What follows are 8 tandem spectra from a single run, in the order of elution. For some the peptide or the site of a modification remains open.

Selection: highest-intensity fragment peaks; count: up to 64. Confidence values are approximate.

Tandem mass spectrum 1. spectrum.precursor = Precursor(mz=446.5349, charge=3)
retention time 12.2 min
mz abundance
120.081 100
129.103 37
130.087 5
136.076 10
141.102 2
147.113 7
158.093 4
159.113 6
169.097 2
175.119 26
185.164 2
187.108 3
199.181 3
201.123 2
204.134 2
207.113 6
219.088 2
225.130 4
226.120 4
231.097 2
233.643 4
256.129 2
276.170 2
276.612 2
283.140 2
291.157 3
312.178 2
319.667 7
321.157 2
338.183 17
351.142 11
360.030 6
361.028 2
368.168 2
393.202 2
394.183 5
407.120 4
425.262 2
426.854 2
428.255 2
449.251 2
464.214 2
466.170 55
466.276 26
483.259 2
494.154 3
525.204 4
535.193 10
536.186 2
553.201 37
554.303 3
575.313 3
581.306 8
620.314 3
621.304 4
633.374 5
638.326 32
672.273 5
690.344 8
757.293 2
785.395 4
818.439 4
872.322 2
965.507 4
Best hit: RGDDSFGDKYR plus a sodium ion in place of a proton (+21.982 Da), site not determined - 90%
Ions assigned:
175.119,y1
338.183,y2
466.276,y3
233.643,y3++
581.306,y4
291.157,y4++
638.326,y5
319.667,y5++
785.395,y6
393.202,y6++
351.142,b3
466.170,b4
553.201,b5
757.293,b7
872.322,b8
158.093,y1-NH3
321.157,y2-NH3
449.251,y3-NH3
225.130,y3-NH3++
620.314,y5-H2O
621.304,y5-NH3
535.193,b5-H2O
525.204,a5
464.214,internal-GDKY
120.081,Imm-F
136.076,Imm-Y

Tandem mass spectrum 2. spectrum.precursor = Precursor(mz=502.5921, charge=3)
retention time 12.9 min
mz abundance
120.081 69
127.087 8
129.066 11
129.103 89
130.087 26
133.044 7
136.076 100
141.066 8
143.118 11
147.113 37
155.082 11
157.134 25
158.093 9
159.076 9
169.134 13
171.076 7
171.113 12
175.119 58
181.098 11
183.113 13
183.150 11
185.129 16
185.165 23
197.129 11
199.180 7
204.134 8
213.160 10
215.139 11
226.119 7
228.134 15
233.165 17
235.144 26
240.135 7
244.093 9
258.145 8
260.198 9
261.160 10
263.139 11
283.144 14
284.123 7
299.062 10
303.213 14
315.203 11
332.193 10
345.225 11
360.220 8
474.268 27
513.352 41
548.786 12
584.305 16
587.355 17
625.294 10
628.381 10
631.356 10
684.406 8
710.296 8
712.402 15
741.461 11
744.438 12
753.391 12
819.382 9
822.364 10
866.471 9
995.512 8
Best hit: GETAKGDYPLEAVR - 85%; or other - 15%
Ions assigned:
175.119,y1
345.225,y3
474.268,y4
587.355,y5
684.406,y6
822.364,b8
158.093,y1-NH3
159.076,a2
136.076,Imm-Y

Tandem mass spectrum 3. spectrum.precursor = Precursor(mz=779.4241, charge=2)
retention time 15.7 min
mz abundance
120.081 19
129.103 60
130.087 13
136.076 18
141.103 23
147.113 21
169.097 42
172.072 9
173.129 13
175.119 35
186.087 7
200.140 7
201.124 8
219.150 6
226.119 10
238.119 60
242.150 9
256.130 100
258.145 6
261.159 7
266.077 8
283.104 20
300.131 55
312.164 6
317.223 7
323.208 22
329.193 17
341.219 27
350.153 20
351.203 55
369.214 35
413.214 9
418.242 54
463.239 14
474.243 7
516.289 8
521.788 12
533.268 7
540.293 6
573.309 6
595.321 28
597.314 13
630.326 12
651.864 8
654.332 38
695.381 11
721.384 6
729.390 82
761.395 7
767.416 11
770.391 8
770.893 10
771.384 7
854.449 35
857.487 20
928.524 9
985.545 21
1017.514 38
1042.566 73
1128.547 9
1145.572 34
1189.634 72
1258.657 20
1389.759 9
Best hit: (+26)-AASIFGGAKPVDTAAR - 90%
Ions assigned:
175.119,y1
418.242,y4
533.268,y5
729.390,y7
857.487,y8
928.524,y9
985.545,y10
1042.566,y11
521.788,y11++
1189.634,y12
595.321,y12++
651.864,y13++
1389.759,y14
695.381,y14++
169.097,b2
256.130,b3
369.214,b4
573.309,b6
630.326,b7
238.119,b3-H2O
351.203,b4-H2O
141.103,a2
341.219,a4
173.129,internal-SI-CO
186.087,internal-GGA
200.140,internal-AK
201.124,internal-SI
261.159,internal-IF
120.081,Imm-F

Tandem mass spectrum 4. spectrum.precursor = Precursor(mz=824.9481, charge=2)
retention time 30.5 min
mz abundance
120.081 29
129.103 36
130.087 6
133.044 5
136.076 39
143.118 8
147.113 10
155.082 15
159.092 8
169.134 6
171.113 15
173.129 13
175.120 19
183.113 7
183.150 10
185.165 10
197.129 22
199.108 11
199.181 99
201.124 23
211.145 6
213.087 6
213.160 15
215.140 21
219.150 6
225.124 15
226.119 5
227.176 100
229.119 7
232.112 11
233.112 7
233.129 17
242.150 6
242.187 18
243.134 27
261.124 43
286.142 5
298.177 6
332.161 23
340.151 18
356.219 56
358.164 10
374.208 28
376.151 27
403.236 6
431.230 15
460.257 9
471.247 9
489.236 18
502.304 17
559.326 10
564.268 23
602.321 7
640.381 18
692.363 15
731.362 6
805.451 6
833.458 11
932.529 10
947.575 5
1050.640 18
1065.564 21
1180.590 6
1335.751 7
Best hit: LLEIDPYLKPYAVD - 99%
Ions assigned:
233.112,y2
564.268,y5
692.363,y6
805.451,y7
1065.564,y9
1180.590,y10
227.176,b2
356.219,b3
286.142,y3-H2O
199.181,a2
332.161,internal-PYA
340.151,internal-EID-H2O
358.164,internal-EID
374.208,internal-PYL
376.151,internal-DPY
431.230,internal-PYAV
460.257,internal-KPYA
471.247,internal-LEID
489.236,internal-IDPY
502.304,internal-PYLK
136.076,Imm-Y

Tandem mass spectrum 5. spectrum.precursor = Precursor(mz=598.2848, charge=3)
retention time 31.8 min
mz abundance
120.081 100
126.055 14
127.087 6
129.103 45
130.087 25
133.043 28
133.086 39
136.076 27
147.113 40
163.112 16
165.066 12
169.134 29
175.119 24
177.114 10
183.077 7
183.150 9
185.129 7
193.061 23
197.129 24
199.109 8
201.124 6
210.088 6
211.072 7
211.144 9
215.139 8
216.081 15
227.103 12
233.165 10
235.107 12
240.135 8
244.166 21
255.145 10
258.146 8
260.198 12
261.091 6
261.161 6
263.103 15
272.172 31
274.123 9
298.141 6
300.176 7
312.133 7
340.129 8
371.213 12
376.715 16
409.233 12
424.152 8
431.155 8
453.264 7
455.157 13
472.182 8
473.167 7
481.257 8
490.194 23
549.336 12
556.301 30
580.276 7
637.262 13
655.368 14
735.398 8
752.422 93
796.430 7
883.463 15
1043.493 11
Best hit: (ac)-QGFDFLC(cam)MPVFHPR - 80%; or other - 20%
Ions assigned:
175.119,y1
272.172,y2
409.233,y3
556.301,y4
655.368,y5
752.422,y6
376.715,y6++
883.463,y7
1043.493,y8
490.194,b4
637.262,b5
255.145,y2-NH3
735.398,y6-NH3
210.088,b2-H2O
211.072,b2-NH3
472.182,b4-H2O
473.167,b4-NH3
169.134,internal-PV-CO
197.129,internal-PV
233.165,internal-FL-CO
235.107,internal-FD-CO
261.161,internal-FL
263.103,internal-FD
274.123,internal-LC(cam)
481.257,internal-PVFH
120.081,Imm-F
133.043,Imm-C(cam)

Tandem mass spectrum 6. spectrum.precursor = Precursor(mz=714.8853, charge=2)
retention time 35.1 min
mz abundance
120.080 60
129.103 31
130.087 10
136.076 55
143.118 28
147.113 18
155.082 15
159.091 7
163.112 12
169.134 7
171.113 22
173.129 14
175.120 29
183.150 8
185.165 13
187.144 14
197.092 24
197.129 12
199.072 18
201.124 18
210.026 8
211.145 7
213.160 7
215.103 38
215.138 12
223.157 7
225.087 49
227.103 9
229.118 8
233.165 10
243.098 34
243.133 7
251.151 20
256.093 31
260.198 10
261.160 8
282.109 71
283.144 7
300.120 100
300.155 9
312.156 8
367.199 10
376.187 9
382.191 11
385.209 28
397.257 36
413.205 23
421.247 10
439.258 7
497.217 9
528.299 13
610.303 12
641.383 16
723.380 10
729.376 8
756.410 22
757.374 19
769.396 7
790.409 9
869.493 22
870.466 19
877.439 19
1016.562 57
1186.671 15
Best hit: (+26)-DTGIFLDLMHLK - 85%; or other - 15%
Ions assigned:
147.113,y1
260.198,y2
397.257,y3
528.299,y4
641.383,y5
756.410,y6
869.493,y7
1016.562,y8
1186.671,y10
243.098,b2
300.120,b3
413.205,b4
129.103,y1-H2O
130.087,y1-NH3
225.087,b2-H2O
282.109,b3-H2O
215.103,a2
385.209,a4
143.118,internal-GI-CO
171.113,internal-GI
201.124,internal-LD-CO
223.157,internal-HL-CO
229.118,internal-LD
233.165,internal-IF-CO
251.151,internal-HL
261.160,internal-IF
376.187,internal-FLD
382.191,internal-LMH
497.217,internal-DLMH
120.080,Imm-F

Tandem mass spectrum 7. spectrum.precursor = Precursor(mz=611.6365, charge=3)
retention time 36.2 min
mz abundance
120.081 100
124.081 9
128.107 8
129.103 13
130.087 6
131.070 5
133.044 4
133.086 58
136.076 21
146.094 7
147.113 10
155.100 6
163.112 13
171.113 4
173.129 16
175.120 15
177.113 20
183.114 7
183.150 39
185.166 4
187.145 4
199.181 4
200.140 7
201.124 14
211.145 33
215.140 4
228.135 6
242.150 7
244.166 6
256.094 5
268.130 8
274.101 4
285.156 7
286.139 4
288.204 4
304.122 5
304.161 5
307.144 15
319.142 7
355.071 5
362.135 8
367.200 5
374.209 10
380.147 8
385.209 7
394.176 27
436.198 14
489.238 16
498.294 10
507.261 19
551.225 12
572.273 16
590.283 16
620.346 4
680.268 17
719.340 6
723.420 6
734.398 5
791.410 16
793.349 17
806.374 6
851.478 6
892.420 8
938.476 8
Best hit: (+26)-ALYDTFSAFGNILSC(cam)K - 90%
Ions assigned:
147.113,y1
307.144,y2
394.176,y3
507.261,y4
620.346,y5
791.410,y7
938.476,y8
211.145,b2
374.209,b3
489.238,b4
590.283,b5
129.103,y1-H2O
130.087,y1-NH3
572.273,b5-H2O
719.340,b6-H2O
806.374,b7-H2O
183.150,a2
173.129,internal-LS-CO
183.114,internal-LS-H2O
200.140,internal-NI-CO
201.124,internal-LS
228.135,internal-NI
285.156,internal-GNI
319.142,internal-FGN
362.135,internal-YDT-H2O
380.147,internal-YDT
120.081,Imm-F
133.044,Imm-C(cam)
136.076,Imm-Y

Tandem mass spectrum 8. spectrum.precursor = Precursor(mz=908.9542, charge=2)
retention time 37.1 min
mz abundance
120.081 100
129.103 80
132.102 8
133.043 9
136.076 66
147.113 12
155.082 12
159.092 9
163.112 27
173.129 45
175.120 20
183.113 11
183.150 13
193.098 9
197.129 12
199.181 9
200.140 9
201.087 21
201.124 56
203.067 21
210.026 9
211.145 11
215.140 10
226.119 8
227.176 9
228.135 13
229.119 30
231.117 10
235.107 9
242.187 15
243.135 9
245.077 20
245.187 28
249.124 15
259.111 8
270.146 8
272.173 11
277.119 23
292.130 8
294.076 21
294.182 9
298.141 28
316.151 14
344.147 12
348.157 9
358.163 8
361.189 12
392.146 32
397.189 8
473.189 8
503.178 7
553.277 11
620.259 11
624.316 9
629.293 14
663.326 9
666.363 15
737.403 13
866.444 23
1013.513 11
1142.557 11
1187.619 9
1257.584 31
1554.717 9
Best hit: LKGFGYAEFEDLDSLL - 99%
Ions assigned:
132.102,y1
245.187,y2
242.187,b2
666.363,b6
737.403,b7
866.444,b8
1013.513,b9
1142.557,b10
1257.584,b11
629.293,b11++
227.176,y2-H2O
1554.717,b14-H2O
292.130,internal-GYA
298.141,internal-LDS-H2O
316.151,internal-LDS
344.147,internal-DLD
348.157,internal-AEF
358.163,internal-EDL
392.146,internal-FED
473.189,internal-EDLD
120.081,Imm-F
136.076,Imm-Y

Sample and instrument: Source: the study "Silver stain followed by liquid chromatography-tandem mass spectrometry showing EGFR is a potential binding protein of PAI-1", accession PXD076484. Origin (species): Homo sapiens. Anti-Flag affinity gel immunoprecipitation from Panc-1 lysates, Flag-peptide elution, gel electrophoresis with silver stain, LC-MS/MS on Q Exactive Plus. Sample conditions: strain: Panc-1; material: pancreatic ductal adenocarcinoma cells; treatment: pull-down with bait Flag-PAI-1; extract: anti-Flag immunoprecipitate. Proteins were cut into peptides with trypsin. Fragment spectra were generated by HCD and measured on Q Exactive Plus.